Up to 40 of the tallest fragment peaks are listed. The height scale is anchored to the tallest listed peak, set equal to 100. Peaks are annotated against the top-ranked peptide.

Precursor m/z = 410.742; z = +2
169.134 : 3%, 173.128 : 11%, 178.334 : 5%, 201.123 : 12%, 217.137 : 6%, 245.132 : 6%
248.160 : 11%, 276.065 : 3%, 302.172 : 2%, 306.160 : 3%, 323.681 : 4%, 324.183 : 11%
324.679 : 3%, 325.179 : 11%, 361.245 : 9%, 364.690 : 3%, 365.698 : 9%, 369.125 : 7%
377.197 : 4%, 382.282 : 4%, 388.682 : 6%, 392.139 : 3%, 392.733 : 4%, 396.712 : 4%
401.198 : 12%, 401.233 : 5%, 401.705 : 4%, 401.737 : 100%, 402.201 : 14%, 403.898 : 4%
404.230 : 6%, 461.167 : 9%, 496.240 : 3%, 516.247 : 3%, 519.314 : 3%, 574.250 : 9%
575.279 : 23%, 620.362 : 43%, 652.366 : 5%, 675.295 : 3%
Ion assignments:
* 173.128 = a2
* 201.123 = b2
* 302.172 = b3
* 401.233 = y4-17
* 401.737 = parent-18^2+
* 519.314 = y5
* 620.362 = y6
Best candidate: SLTTIASK
How sure: 0.60
Observed mass: 819.469 Da

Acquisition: The sample analysed here came from Staphylococcus aureus. Conditions of this sample: strain: USA300 JE2; material: cells; medium: tryptic soy agar with 100 mM MgCl2; time: 24 h growth; extract: streptavidin enrichment of probe-labelled proteins. Protease used: trypsin. Precursors were fragmented using CID; instrument: LTQ Orbitrap.